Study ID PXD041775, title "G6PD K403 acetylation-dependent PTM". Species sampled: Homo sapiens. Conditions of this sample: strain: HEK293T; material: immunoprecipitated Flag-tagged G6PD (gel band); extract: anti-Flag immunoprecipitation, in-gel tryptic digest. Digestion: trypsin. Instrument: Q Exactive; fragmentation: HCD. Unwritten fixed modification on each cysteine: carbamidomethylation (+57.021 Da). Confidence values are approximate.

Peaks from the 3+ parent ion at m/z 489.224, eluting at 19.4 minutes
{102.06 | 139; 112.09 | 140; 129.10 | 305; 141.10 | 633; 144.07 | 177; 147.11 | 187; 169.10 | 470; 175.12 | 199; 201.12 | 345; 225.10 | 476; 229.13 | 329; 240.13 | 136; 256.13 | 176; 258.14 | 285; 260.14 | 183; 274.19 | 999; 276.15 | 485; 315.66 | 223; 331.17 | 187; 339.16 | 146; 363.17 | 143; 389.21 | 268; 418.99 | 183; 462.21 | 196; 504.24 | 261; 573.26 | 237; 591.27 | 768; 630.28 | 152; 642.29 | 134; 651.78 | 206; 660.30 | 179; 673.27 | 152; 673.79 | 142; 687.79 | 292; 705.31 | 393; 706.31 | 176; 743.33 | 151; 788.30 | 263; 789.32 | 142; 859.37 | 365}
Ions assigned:
| m/z | ion |
|---|---|
| 175.12 | y1 |
| 274.19 | y2 |
| 389.21 | y3 |
| 504.24 | y4 |
| 591.27 | y5 |
| 705.31 | y6 |
| 660.30 | b6 |
| 642.29 | b6-H2O |
| 743.33 | b7-H2O |
| 256.13 | internal PAS |
| 102.06 | Imm-E |
| 112.09 | Imm-R-NH3 |
Possible sequences:
#1 M(+15.99)EKPASTNSDDVR (confidence 70%)
#2 MEKP(+15.99)ASTNSDDVR (confidence 25%)
The doubt is over which residue is modified.
Protein: Glucose-6-phosphate 1-dehydrogenase (G6PD, P11413); Position in protein: 273-285; Species: Homo sapiens; Observed mass: 1464.650 Da